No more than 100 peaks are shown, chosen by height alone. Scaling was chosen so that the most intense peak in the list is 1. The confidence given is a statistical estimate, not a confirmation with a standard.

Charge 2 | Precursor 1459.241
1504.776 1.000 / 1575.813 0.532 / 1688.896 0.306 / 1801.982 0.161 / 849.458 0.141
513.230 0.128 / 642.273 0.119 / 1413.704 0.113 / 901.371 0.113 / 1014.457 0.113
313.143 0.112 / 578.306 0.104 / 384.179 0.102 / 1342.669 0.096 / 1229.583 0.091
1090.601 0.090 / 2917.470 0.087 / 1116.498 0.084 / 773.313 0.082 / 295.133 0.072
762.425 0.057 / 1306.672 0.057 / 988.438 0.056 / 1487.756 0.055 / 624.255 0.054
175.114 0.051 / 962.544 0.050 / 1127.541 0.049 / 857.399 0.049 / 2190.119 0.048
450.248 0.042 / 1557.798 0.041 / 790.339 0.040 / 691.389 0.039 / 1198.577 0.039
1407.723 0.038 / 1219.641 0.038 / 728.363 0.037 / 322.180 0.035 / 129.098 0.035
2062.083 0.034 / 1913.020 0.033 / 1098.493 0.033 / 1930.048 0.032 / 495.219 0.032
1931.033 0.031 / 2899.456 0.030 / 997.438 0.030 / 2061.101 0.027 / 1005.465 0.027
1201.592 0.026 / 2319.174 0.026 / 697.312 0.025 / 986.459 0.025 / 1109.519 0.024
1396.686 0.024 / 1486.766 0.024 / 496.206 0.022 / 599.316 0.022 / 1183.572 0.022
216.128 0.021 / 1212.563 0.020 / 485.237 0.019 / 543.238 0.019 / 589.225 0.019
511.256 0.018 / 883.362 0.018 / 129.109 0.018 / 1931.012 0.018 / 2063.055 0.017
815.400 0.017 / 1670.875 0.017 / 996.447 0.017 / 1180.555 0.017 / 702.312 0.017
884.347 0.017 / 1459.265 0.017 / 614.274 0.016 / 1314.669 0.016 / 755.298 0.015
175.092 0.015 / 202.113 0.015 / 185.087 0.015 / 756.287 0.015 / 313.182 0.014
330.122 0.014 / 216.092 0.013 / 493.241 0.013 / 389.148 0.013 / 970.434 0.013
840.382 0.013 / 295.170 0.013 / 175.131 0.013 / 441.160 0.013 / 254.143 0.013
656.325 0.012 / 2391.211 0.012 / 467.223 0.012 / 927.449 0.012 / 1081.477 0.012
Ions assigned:
- 450.248: y3
- 578.306: y4
- 691.389: y5
- 762.425: y6
- 849.458: y7
- 962.544: y8
- 1090.601: y9
- 1219.641: y10
- 1306.672: y11
- 1407.723: y12
- 1504.776: y13
- 1575.813: y14
- 1688.896: y15
- 1801.982: y16
- 1930.048: y17
- 2061.101: y18
- 2190.119: y19
- 2319.174: y20
- 599.316: b6
- 728.363: b7
- 857.399: b8
- 988.438: b9
- 1116.498: b10
- 1229.583: b11
- 1342.669: b12
- 1413.704: b13
- 1486.766: y13-H2O
- 1487.756: y13-NH3
- 1557.798: y14-H2O
- 1670.875: y15-H2O
- 1913.020: y17-NH3
- 511.256: b5-NH3
- 840.382: b8-NH3
- 970.434: b9-H2O
- 1098.493: b10-H2O
- 1212.563: b11-NH3
- 1396.686: b13-NH3
- 1201.592: a11
- 1314.669: a12
- 2917.470: p
- 389.148: int(EMQ)
- 513.230: int(PSQAE)
- 543.238: int(PTSEQ)
- 642.273: int(PSQAEE)
- 656.325: int(PTSEQI)
Call: SKPSQAEEMQLLAPTSEQISAIQQFR (secure)
Modified residues: none; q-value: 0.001; Precursor neutral mass: 2916.467 Da; Residues whose order the peaks leave open: S1-A6, Q24-R26

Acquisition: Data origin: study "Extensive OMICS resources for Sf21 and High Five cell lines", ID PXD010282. Species in the dataset: Spodoptera frugiperda and Trichoplusia ni. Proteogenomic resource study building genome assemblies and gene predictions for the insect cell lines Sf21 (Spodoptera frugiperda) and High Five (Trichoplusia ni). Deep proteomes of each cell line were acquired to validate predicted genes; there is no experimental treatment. Conditions of this sample: strain: Sf21; material: cells; extract: tryptic peptides, high pH reversed-phase prefractionated; method: MaxQuant Andromeda peak list, HCD FTMS. Digestion enzyme: trypsin. Fragments with a clear isotope pattern were recalculated as singly charged ions.